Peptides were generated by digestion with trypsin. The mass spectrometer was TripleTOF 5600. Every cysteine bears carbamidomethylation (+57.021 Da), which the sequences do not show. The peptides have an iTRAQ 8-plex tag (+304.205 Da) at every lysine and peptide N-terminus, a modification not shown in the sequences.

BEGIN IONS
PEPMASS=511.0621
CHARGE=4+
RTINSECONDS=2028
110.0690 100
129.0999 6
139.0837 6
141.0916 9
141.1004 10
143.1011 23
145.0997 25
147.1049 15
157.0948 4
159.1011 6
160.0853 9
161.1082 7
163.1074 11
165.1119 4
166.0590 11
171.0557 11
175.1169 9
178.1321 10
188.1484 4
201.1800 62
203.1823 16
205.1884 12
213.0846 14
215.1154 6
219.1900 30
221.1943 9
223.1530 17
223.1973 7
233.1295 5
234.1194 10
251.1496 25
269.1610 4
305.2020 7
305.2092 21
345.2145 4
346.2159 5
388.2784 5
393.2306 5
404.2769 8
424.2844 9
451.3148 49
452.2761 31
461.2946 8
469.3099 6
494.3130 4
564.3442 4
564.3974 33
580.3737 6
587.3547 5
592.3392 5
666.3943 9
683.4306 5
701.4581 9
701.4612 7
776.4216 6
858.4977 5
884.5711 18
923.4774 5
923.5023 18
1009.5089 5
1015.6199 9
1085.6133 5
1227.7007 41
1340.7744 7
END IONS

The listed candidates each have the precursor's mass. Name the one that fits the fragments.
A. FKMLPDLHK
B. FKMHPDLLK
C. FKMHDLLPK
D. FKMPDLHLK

Which one? D, FKMPDLHLK.

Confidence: 0.99
Fragment matches:
- 451.3148: y1
- 564.3974: y2
- 701.4612: y3
- 452.2761: b1
- 884.5711: b2
- 1015.6199: b3
- 1227.7007: b5
- 1340.7744: b6
- 424.2844: a1
- 776.4216: internal KMPD
- 110.0690: immonium H
- 305.2092: intact tag